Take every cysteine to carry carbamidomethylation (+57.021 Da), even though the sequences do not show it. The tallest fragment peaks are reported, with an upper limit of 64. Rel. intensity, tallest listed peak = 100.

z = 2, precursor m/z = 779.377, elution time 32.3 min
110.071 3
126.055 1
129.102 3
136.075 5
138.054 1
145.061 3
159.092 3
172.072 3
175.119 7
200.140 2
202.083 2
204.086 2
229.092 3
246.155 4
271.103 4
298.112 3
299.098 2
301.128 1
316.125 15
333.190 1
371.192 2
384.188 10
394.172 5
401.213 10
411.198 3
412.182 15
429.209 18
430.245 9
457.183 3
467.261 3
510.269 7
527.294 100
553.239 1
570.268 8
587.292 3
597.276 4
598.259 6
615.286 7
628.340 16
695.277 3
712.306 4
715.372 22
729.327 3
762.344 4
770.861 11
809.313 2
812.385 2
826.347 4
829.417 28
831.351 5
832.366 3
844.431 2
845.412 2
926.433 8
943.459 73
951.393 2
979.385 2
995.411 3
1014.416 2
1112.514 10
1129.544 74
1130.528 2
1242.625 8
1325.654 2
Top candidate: SGGNLWNNSTPPSAR
Assignment confidence: 0.99
Mods: none
Monoisotopic mass: 1556.7332 Da
Matched intensity: 85%
Bonds covered: 13 of 14
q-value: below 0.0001
Protein: Nucleoporin NUP37 (SMACR_12120, A0A8S8ZJ34)
Measured neutral mass: 1556.739 Da
Marked peaks:
y1 175.119
y2 246.155
y3 333.190
y4 430.245
y5 527.294
y6 628.340
y7 715.372
y8 829.417
y9 943.459
y10 1129.544
y11 1242.625
b2 145.061
b3 202.083
b4 316.125
b5 429.209
b6 615.286
b7 729.327
y5-NH3 510.269
y8-NH3 812.385
y9-NH3 926.433
y10-NH3 1112.514
b4-H2O 298.112
b4-NH3 299.098
b5-H2O 411.198
b5-NH3 412.182
b6-H2O 597.276
b6-NH3 598.259
b7-NH3 712.306
b8-NH3 826.347
b10-NH3 1014.416
a5 401.213
a6 587.292
prec-NH3++ 770.861
internal GN 172.072
internal NN 229.092
internal WN 301.128
imm W 159.092

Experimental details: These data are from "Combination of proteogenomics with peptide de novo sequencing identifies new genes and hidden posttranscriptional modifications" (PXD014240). Taxonomy: Sordaria macrospora. Enzyme used for proteolysis: trypsin.